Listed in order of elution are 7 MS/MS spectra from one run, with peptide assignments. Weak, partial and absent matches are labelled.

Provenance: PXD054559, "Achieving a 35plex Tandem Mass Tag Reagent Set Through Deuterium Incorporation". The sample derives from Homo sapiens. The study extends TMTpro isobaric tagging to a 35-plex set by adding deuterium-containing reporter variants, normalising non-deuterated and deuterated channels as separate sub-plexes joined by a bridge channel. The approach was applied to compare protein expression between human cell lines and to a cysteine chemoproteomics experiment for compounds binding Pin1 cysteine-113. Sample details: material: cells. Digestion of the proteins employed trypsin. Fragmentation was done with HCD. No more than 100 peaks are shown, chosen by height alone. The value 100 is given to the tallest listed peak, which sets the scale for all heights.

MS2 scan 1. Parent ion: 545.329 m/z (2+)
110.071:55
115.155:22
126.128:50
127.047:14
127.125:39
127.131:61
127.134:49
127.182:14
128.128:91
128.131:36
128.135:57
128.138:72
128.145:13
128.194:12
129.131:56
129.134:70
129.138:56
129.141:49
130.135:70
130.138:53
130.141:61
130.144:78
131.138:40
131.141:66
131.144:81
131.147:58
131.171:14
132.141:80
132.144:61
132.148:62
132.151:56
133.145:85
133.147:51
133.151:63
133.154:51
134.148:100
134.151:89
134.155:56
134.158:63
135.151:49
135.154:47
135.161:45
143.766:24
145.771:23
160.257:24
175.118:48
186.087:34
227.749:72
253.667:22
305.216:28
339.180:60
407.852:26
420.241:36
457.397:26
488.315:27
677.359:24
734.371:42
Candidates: no peptide assigned

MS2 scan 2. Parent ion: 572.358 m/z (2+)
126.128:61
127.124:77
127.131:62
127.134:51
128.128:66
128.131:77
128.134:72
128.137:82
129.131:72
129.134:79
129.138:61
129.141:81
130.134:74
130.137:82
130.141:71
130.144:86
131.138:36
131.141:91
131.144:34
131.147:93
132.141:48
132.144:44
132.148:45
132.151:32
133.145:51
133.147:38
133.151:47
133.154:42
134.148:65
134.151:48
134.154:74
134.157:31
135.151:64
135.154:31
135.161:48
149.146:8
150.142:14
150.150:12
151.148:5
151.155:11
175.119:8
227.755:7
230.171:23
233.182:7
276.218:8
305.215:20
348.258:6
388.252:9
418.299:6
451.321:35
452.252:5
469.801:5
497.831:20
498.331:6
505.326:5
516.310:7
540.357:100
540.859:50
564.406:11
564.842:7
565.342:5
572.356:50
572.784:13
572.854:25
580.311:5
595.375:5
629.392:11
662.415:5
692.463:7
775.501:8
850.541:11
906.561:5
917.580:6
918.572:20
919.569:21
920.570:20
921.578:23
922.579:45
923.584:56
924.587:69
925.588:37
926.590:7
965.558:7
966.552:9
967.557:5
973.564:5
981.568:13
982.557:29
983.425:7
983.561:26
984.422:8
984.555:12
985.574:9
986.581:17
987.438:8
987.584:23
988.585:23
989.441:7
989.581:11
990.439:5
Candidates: no reliable match

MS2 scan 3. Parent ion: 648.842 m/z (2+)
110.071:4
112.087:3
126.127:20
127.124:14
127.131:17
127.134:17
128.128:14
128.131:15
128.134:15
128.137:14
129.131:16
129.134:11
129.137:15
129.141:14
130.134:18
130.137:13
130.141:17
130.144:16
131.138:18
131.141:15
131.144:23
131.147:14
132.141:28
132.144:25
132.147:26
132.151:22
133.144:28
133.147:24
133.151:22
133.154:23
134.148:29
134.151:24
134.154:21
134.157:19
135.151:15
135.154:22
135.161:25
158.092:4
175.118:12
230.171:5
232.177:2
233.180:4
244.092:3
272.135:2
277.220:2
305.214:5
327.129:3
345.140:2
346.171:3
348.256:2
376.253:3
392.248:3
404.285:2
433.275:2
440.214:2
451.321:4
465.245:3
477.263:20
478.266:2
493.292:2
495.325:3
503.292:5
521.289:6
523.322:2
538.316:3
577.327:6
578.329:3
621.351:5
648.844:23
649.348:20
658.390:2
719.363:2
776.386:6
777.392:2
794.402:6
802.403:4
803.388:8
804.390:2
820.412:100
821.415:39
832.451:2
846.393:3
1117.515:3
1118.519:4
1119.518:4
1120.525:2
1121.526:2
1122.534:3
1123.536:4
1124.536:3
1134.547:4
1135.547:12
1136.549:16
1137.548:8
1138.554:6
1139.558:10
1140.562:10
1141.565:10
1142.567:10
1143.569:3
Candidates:
1) (tmtpro)-C(cam)LSELTNR 80%
2) another sequence or form 20%
Annotation:
175.12,y1
503.29,y4
719.36,y6
832.45,y7
465.25,b1
794.40,b4
158.09,y1-17
272.14,y2-17
776.39,b4-18
648.84,precursor^2
112.09,imm(R-17)
305.21,whole tag
126.13,reporter ion
127.12,reporter ion
127.13,reporter ion
127.13,reporter ion
128.13,reporter ion
128.13,reporter ion
128.13,reporter ion
128.14,reporter ion
129.13,reporter ion
129.13,reporter ion
129.14,reporter ion
129.14,reporter ion
130.13,reporter ion
130.14,reporter ion
130.14,reporter ion
130.14,reporter ion
131.14,reporter ion
131.14,reporter ion
131.14,reporter ion
131.15,reporter ion
132.14,reporter ion
132.14,reporter ion
132.15,reporter ion
132.15,reporter ion
133.14,reporter ion
133.15,reporter ion
133.15,reporter ion
133.15,reporter ion
134.15,reporter ion
134.15,reporter ion
134.15,reporter ion
134.16,reporter ion
135.15,reporter ion
135.15,reporter ion
135.16,reporter ion
649.35,precursor^2 iso1
777.39,b4-18 iso1

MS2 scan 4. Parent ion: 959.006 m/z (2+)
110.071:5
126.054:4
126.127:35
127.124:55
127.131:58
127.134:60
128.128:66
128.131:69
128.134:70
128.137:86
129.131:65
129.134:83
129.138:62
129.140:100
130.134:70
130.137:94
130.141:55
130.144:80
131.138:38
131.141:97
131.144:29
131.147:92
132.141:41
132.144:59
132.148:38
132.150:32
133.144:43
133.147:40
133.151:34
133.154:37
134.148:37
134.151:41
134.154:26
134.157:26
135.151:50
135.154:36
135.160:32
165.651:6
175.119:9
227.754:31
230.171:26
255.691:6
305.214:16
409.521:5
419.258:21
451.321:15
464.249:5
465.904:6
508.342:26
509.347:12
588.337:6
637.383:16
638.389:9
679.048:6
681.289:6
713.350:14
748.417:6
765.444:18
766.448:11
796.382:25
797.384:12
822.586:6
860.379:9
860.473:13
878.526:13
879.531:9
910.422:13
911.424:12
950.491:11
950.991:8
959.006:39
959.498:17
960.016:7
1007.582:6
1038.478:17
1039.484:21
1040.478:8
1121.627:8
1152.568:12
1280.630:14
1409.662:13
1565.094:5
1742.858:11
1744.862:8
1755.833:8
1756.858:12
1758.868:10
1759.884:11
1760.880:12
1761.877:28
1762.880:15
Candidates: no confident match

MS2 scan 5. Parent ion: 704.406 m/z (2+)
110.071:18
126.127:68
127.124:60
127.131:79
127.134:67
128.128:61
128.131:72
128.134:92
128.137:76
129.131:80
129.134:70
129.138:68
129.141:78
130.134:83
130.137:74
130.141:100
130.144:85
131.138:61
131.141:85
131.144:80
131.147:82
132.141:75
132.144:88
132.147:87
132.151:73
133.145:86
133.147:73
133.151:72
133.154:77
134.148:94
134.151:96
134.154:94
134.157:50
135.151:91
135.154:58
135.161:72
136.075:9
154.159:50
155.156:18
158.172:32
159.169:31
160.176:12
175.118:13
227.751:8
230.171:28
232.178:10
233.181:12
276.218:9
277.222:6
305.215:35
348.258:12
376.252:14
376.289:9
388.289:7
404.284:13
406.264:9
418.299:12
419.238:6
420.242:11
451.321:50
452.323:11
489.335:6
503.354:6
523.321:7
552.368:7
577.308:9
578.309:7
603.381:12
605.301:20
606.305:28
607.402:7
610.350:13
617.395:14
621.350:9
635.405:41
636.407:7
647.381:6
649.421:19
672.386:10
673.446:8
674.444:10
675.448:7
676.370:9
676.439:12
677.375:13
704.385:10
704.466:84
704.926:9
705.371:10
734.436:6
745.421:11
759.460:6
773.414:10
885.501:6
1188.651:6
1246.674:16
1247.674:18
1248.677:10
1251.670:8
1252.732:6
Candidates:
1) (tmtpro)-AFSYPSK(tmtpro) 90%
PTMs: a TMTpro tag on the N-terminus and a TMTpro tag on K7
Monoisotopic mass: 1406.8055 Da
Share of listed intensity explained: 81%
Residues the ladder does not order: P5-S6
Annotation:
451.32,y1
635.41,y3
885.50,y5
376.25,b1
523.32,b2
610.35,b3
773.41,b4
617.40,y3-18
348.26,a1
745.42,a4
136.08,imm(Y)
305.22,whole tag
126.13,reporter ion
127.12,reporter ion
127.13,reporter ion
127.13,reporter ion
128.13,reporter ion
128.13,reporter ion
128.13,reporter ion
128.14,reporter ion
129.13,reporter ion
129.13,reporter ion
129.14,reporter ion
129.14,reporter ion
130.13,reporter ion
130.14,reporter ion
130.14,reporter ion
130.14,reporter ion
131.14,reporter ion
131.14,reporter ion
131.14,reporter ion
131.15,reporter ion
132.14,reporter ion
132.14,reporter ion
132.15,reporter ion
132.15,reporter ion
133.15,reporter ion
133.15,reporter ion
133.15,reporter ion
133.15,reporter ion
134.15,reporter ion
134.15,reporter ion
134.15,reporter ion
134.16,reporter ion
135.15,reporter ion
135.15,reporter ion
135.16,reporter ion
452.32,y1 iso1
636.41,y3 iso1

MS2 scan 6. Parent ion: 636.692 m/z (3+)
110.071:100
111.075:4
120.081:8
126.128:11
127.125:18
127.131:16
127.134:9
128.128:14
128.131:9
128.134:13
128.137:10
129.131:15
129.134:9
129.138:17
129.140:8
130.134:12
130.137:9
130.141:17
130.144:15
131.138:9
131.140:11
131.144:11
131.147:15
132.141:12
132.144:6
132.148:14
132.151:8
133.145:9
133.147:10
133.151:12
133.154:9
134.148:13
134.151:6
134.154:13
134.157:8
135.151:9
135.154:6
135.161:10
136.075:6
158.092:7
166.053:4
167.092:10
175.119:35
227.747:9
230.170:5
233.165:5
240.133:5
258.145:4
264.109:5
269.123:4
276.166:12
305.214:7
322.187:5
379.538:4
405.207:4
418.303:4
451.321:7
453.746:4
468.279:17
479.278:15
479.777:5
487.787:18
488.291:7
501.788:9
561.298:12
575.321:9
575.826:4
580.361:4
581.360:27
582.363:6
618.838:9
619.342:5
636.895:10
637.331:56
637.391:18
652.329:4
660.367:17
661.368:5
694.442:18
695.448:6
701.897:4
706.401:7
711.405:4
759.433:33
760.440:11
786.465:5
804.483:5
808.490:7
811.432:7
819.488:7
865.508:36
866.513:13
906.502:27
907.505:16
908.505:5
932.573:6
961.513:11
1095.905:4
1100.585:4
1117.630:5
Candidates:
1) (tmtpro)-YLLNGHFVVSAVER 99%
PTMs: a TMTpro tag on the N-terminus
Monoisotopic mass: 1907.0590 Da
Share of listed intensity explained: 74%
Taxon: Homo sapiens
Residues the ladder does not order: S10-E13
Annotation:
175.12,y1
561.30,y5
660.37,y6
759.43,y7
906.50,y8
1100.59,y10
468.28,b1
581.36,b2
694.44,b3
808.49,b4
865.51,b5
501.79,b6^2
575.32,b7^2
158.09,y1-17
240.13,internal VSA-18
258.15,internal VSA
110.07,imm(H)
120.08,imm(F)
136.08,imm(Y)
305.21,whole tag
126.13,reporter ion
127.13,reporter ion
127.13,reporter ion
127.13,reporter ion
128.13,reporter ion
128.13,reporter ion
128.13,reporter ion
128.14,reporter ion
129.13,reporter ion
129.13,reporter ion
129.14,reporter ion
129.14,reporter ion
130.13,reporter ion
130.14,reporter ion
130.14,reporter ion
130.14,reporter ion
131.14,reporter ion
131.14,reporter ion
131.14,reporter ion
131.15,reporter ion
132.14,reporter ion
132.14,reporter ion
132.15,reporter ion
132.15,reporter ion
133.15,reporter ion
133.15,reporter ion
133.15,reporter ion
133.15,reporter ion
134.15,reporter ion
134.15,reporter ion
134.15,reporter ion
134.16,reporter ion
135.15,reporter ion
135.15,reporter ion
135.16,reporter ion
111.08,imm(H) iso1
575.83,b7^2 iso1
582.36,b2 iso1
661.37,y6 iso1
695.45,b3 iso1
760.44,y7 iso1
866.51,b5 iso1
907.51,y8 iso1
908.51,y8 iso2

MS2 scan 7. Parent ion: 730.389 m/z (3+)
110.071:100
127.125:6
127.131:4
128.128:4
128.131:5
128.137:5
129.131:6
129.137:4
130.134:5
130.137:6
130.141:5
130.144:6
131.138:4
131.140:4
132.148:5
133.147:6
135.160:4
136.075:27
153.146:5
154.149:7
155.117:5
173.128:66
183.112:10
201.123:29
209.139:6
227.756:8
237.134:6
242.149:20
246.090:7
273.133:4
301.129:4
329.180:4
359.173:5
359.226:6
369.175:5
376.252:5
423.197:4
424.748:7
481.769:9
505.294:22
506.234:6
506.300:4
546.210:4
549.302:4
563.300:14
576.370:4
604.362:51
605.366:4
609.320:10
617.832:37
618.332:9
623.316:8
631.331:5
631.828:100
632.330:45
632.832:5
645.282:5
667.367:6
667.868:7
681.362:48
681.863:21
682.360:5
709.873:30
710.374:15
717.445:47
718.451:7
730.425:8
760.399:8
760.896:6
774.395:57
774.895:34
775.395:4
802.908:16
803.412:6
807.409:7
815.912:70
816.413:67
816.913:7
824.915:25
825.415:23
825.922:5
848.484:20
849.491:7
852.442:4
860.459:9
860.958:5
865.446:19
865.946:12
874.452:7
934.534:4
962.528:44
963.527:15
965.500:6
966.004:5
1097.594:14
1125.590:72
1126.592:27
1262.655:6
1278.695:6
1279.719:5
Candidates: no reliable match